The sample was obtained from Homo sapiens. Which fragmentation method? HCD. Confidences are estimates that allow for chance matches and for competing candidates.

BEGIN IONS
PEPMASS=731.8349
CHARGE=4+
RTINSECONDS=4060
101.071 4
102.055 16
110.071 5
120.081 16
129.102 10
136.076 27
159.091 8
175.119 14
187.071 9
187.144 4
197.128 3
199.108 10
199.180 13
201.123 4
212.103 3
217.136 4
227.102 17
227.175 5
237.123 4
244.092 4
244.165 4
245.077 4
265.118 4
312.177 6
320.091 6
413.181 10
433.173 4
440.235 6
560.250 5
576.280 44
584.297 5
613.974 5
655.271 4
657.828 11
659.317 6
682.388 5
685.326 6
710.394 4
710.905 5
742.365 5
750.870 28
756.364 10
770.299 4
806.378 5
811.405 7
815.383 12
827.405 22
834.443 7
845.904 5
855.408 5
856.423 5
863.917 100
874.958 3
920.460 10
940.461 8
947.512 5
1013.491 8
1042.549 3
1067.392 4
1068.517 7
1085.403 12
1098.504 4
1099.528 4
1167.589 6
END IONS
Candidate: YTFNEDEGELPEWFVQEEKQ(+0.98)HRI (0.90)
Mods: deamidation on Q20
Calculated monoisotopic mass: 2923.3301 Da
Mass error: -6.7 ppm
Bonds covered: 13 of 22
Protein match: pre-rRNA 2'-O-ribose RNA methyltransferase FTSJ3 (FTSJ3, Q8IY81)
Protein positions: 692-714
Stretches of unproven order: Y1-T2, F3-E5, G8-E9, K19-I23
Peaks accounted for: 110.071: imm H | 120.081: imm F | 136.076: imm Y | 159.091: imm W | 187.071: internal EG | 237.123: a2 | 265.118: b2 | 576.280: y13^3+ | 584.297: y9^2+ | 613.974: y14^3+ | 655.271: b5 | 657.828: y10^2+ | 682.388: y5 | 742.365: y11-NH3^2+ | 750.870: y11^2+ | 770.299: b6 | 806.378: y12-H2O^2+ | 815.383: y12^2+ | 855.408: y13-NH3^2+ | 863.917: y13^2+ | 920.460: y14^2+ | 940.461: y7 | 1013.491: y16^2+ | 1067.392: b9-H2O | 1068.517: y8 | 1085.403: b9 | 1167.589: y9